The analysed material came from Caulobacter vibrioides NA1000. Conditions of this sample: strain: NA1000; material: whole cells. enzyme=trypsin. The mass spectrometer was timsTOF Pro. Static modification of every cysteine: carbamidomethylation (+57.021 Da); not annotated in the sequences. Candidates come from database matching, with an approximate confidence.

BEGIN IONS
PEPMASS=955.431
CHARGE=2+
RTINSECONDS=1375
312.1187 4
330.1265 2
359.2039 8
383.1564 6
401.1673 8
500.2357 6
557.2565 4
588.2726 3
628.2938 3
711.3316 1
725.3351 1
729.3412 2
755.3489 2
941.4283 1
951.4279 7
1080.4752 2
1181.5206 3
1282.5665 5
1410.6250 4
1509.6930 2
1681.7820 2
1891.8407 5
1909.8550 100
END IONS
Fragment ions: [(312.1187, "b3-18"), (330.1265, "b3"), (359.2039, "y3"), (383.1564, "b4-18"), (401.1673, "b4"), (500.2357, "b5"), (557.2565, "b6"), (588.2726, "y6"), (628.2938, "b7"), (711.3316, "b8-18"), (725.3351, "y7"), (729.3412, "b8"), (755.3489, "y15^2"), (941.4283, "b10-18"), (951.4279, "y9"), (1080.4752, "y10"), (1181.5206, "y11"), (1282.5665, "y12"), (1410.6250, "y14"), (1509.6930, "y15"), (1681.7820, "y17"), (1909.8550, "precursor")]
First choice: [Acetyl]-ADTAVGATTEPEHGGDPSR (99%)
PTMs: acetylation on the N-terminus
Formula: C77H120N24O33
Organism: Caulobacter vibrioides
Measured neutral mass: 1908.847 Da
Order not fixed by the main ion series: A1-D2, P11-E12, G14-D16, P17-R19